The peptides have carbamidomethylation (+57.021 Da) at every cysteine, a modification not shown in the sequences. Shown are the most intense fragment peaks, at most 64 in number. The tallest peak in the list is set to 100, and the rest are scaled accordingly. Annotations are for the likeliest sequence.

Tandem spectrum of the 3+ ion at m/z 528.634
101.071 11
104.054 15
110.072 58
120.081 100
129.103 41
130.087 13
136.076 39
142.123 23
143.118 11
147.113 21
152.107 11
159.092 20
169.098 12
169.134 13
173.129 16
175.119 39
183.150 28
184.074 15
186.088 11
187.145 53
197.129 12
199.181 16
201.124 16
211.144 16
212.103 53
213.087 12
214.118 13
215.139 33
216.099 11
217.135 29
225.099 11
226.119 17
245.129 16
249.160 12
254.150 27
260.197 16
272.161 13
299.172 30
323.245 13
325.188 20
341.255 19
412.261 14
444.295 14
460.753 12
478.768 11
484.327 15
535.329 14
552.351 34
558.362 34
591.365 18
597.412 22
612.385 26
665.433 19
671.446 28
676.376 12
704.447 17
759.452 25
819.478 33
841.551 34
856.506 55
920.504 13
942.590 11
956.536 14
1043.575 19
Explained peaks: y1 +R at 175.119 | y4 +GIV at 444.295 | y5 +F at 591.365 | y6 +I at 704.447 | y7 +D at 819.478 | y8 +H at 956.536 | y8++ at 478.768 | y9 +S at 1043.575 | b2 +VN at 214.118 | immonium H at 110.072 | immonium F at 120.081
First choice: VNTLLSHDIFGIVR (confidence 0.99)
PTMs: none
Monoisotopic mass: 1582.8831 Da
Intensity explained: 23%
Bond coverage: 8 of 13
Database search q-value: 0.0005
Source protein: Pre-mRNA-splicing factor rse1 (msp-5, Q7RYR4)
Location: 56-69
Order not fixed by the main ion series: V1-N2, T3-L5, G11-V13

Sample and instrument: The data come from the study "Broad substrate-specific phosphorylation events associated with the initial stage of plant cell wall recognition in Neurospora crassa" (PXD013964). Source species: Neurospora crassa. Sample details: strain: FGSC 2489; genotype: wild type; medium: Vogel's salts, pre-grown on 2% sucrose; treatment: D-xylose; dose: 2 mM; time: 2 minute. enzyme=trypsin. Analysis was carried out on Q Exactive.